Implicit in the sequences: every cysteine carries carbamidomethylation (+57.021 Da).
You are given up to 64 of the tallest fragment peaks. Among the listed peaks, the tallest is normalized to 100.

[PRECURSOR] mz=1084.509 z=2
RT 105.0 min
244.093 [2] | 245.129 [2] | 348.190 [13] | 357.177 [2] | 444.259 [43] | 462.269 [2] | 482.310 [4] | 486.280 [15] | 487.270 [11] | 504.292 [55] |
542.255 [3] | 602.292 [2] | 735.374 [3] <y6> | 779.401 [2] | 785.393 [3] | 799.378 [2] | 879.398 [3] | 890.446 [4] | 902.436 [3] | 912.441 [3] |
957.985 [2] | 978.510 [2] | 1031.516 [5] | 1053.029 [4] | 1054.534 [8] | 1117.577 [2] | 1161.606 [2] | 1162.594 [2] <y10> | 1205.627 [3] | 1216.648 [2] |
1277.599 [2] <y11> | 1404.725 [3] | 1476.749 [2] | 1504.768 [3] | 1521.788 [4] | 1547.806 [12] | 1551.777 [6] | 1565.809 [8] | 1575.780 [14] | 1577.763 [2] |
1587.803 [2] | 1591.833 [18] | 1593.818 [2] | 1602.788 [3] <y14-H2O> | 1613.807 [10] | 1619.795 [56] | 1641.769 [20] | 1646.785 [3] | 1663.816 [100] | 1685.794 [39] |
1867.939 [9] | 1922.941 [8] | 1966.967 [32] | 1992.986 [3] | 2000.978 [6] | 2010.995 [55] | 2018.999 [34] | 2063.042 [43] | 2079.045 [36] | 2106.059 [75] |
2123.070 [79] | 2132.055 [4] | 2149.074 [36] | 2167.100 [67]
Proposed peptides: {"DAITM(ox)ETLDADQIMTDIQK": 0.60}
Observed mass: 2167.003 Da

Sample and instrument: Sample conditions: organism: Cuerna striata; material: spermatostyles (pooled from several males); extract: SDS-PAGE gel slice, in-gel tryptic digest; fraction: gel slice 2. The proteins were cleaved with trypsin. Acquired on Orbitrap Fusion Lumos.